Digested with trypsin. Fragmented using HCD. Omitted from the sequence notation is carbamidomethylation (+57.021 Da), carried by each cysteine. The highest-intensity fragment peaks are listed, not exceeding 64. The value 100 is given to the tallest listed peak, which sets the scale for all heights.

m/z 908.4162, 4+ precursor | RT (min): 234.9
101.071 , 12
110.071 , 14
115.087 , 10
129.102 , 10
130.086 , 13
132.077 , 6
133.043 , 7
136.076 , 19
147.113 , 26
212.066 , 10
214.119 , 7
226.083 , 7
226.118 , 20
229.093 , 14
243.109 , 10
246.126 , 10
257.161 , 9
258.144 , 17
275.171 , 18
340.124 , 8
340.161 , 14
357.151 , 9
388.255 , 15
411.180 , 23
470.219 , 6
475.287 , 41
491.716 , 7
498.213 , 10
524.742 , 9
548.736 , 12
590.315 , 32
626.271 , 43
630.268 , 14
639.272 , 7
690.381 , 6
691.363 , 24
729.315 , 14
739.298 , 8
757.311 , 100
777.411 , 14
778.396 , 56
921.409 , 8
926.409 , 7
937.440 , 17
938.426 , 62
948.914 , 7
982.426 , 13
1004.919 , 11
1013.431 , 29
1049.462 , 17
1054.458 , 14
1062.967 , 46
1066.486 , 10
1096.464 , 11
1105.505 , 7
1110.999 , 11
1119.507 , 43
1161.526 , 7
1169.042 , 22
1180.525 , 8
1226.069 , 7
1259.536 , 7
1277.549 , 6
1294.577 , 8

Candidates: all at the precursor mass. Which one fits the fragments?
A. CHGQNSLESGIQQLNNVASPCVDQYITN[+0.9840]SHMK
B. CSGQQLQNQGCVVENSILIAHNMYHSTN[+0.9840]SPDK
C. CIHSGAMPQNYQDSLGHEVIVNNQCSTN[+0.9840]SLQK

Best fit: C
Series b and y, matched ions: 2 for A, 4 for B and 27 for C.

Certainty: 99%
Ion assignments: {"immonium Q": 101.071, "immonium H": 110.071, "y1-H2O": 129.102, "y1-NH3": 130.086, "a1": 133.043, "immonium Y": 136.076, "y1": 147.113, "int. VN": 214.119, "int. PQ": 226.118, "int. NN": 229.093, "int. QN": 243.109, "a2": 246.126, "y2-H2O": 257.161, "y2-NH3": 258.144, "y2": 275.171, "int. PQN": 340.161, "int. NNQ": 357.151, "y3": 388.255, "b3": 411.180, "a4": 470.219, "y4": 475.287, "b9²⁺": 491.716, "b4": 498.213, "y9-H2O²⁺": 524.742, "b10²⁺": 548.736, "y5": 590.315, "b6": 626.271, "b11²⁺": 630.268, "y11-NH3²⁺": 639.272, "y6": 691.363, "a7": 729.315, "b7-H2O": 739.298, "b7": 757.311, "y7": 778.396, "y8-NH3": 921.409, "y8": 938.426, "b17²⁺": 948.914, "b9": 982.426, "b18-NH3²⁺": 1004.919, "b18²⁺": 1013.431, "y9-NH3": 1049.462, "b19-NH3²⁺": 1054.458, "b19²⁺": 1062.967, "y9": 1066.486, "b10": 1096.464, "b20-NH3²⁺": 1110.999, "b20²⁺": 1119.507, "b21²⁺": 1169.042, "y10": 1180.525, "b22²⁺": 1226.069, "b11": 1259.536, "y11-NH3": 1277.549, "y11": 1294.577}